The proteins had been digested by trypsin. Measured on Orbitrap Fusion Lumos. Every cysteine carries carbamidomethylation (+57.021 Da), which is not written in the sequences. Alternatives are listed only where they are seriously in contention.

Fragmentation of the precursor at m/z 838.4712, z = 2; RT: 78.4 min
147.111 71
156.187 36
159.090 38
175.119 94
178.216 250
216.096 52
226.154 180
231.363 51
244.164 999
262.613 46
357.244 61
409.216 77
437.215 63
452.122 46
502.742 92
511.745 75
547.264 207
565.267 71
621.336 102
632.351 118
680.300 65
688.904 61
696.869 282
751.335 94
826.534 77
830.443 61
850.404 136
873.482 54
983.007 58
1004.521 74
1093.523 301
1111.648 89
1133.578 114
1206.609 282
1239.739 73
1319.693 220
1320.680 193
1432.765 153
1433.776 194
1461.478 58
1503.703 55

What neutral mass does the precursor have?
1674.928 Da, i.e. (m/z − 1.00728) × 2.

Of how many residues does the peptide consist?
Length: 16 residues.

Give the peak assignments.
147.111 -> y1; 244.164 -> y2; 357.244 -> y3; 826.534 -> y8; 1239.739 -> y12; 688.904 -> y13^2; 437.215 -> b4; 565.267 -> b5; 680.300 -> b6; 751.335 -> b7; 850.404 -> b8; 511.745 -> b10^2; 1093.523 -> b11; 547.264 -> b11^2; 1206.609 -> b12; 1319.693 -> b13; 1432.765 -> b14; 226.154 -> y2-H2O; 502.742 -> b10-H2O^2; 409.216 -> a4; 1433.776 -> b14 13C

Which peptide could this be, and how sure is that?
IEGHQDAVTAALLIPK - almost certain, 99%

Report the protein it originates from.
WD repeat and FYVE domain-containing protein 1 (WDFY1, Q8IWB7), residues 20 to 35.

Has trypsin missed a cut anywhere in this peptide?
No site was missed.

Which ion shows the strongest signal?
The ion at m/z 244.164 is y2, corresponding to the last 2 residues (PK), charge 1+.

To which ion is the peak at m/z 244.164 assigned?
What appears at m/z 244.164 is y2, namely the last 2 residues (PK), charge 1+.